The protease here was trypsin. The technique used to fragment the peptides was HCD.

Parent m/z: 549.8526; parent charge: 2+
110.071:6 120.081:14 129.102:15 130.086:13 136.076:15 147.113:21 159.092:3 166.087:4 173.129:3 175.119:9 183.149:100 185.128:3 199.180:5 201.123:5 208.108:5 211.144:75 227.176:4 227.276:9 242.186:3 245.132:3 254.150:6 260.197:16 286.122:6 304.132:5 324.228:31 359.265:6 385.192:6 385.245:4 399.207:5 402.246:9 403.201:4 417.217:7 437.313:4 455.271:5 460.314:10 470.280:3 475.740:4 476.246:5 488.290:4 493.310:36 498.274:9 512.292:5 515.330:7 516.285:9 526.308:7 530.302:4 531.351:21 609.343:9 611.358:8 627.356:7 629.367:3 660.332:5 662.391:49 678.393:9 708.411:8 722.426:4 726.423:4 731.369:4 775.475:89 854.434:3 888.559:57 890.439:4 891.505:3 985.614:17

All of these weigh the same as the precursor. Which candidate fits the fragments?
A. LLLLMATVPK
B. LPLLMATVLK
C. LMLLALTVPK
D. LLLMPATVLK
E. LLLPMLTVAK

B fits best. Matched ions (b and y): 4 for A, 13 for B, 4 for C, 8 for D and 7 for E.

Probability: 99%
Fragment ions:
- y1-H2O, 129.102
- y1-NH3, 130.086
- y1, 147.113
- int(TV-CO), 173.129
- a2, 183.149
- int(LL-CO), 199.180
- int(TV), 201.123
- b2, 211.144
- int(LL), 227.176
- y2-H2O, 242.186
- int(LM), 245.132
- y2, 260.197
- int(MAT-H2O), 286.122
- int(MAT), 304.132
- b3, 324.228
- y3, 359.265
- int(ATVL), 385.245
- int(MATV), 403.201
- int(LMAT), 417.217
- b4, 437.313
- int(PLLM), 455.271
- y4, 460.314
- y9 2+, 493.310
- int(PLLMA), 526.308
- y5, 531.351
- int(PLLMAT), 627.356
- y6, 662.391
- b7-H2O, 722.426
- y7, 775.475
- y8, 888.559
- y9, 985.614